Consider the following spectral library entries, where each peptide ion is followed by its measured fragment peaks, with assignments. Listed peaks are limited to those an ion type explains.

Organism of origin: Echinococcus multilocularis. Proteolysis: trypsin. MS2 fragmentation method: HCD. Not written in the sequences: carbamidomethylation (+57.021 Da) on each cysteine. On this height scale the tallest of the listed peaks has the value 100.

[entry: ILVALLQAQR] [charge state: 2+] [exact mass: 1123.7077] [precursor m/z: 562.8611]
mass/charge	intensity	label
84.045	5	imm Q-NH3
86.097	100	imm L/I
101.072	4	imm Q
112.087	2	imm R-NH3
143.118	5	VA-CO internal
157.133	2	AL-CO internal
158.092	3	y1-NH3
171.113	9	VA internal
175.119	22	y1
185.129	5	AL internal
185.165	5	LV-CO internal
199.181	68	a2
200.103	2	QA internal
213.161	5	LV internal
227.175	64	b2
242.149	2	LQ internal
284.196	14	LVA internal
286.153	3	y2-NH3
298.213	8	ALL internal
303.179	6	y2
326.244	11	b3
357.188	3	y3-NH3
369.286	5	a4
374.215	10	y3
397.282	8	b4
484.265	3	y4-H2O
485.249	3	y4-NH3
502.275	22	y4
510.367	2	b5
615.357	31	y5
711.416	2	y6-NH3
728.442	24	y6
782.448	2	y7-NH3
799.478	50	y7
898.548	47	y8
1011.627	5	y9
$$$$
Est. probability: 0.99